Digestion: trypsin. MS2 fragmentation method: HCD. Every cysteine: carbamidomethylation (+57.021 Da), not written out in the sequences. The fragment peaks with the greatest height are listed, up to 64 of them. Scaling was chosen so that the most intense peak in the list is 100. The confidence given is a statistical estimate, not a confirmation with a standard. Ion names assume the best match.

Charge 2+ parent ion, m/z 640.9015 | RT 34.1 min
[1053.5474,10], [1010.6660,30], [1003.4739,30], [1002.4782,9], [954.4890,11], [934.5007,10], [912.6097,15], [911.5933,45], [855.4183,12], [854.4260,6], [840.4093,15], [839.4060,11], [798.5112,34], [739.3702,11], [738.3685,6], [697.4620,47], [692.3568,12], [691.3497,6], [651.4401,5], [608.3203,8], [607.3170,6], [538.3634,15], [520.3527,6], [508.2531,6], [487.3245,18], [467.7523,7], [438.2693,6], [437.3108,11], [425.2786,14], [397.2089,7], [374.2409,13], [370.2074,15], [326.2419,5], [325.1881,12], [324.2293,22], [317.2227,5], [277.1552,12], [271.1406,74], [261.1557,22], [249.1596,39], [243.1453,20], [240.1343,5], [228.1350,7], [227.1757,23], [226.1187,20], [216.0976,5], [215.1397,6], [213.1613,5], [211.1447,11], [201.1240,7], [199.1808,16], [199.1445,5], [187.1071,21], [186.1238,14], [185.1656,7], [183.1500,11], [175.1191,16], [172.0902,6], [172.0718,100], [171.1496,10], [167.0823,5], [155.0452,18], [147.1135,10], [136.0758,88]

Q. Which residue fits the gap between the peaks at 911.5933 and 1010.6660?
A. The gap is 99.0727, which matches valine (V), residue mass 99.0684.

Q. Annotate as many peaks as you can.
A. 147.1135 -> y1+ +K, 261.1557 -> y2+ +N, 374.2409 -> y3+ +I, 487.3245 -> y4+ +L, 697.4620 -> y6+ +PI, 798.5112 -> y7+ +T, 911.5933 -> y8+ +I, 1010.6660 -> y9+ +V, 172.0718 -> b2+ +GN, 271.1406 -> b3+ +V, 370.2074 -> b4+ +V, 155.0452 -> b2-NH3+, 243.1453 -> a3+, 171.1496 -> int(VV-CO), 183.1500 -> int(PI-CO), 185.1656 -> int(VI-CO), 199.1445 -> int(VV), 199.1808 -> int(IL-CO), 211.1447 -> int(PI), 213.1613 -> int(VI), 215.1397 -> int(IT), 227.1757 -> int(IL), 228.1350 -> int(IN), 324.2293 -> int(PIL), 425.2786 -> int(ITPI), 437.3108 -> int(PILI)

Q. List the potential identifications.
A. GNVVITPILINK
Confidence: very strong, 99%
Likely interfering peptide: YLYTMVFADR (2+, m/z 639.82): 175.1191 -> y1+, 277.1552 -> b2+, 508.2531 -> y4+, 607.3170 -> y5+, 839.4060 -> y7+, 1002.4782 -> y8+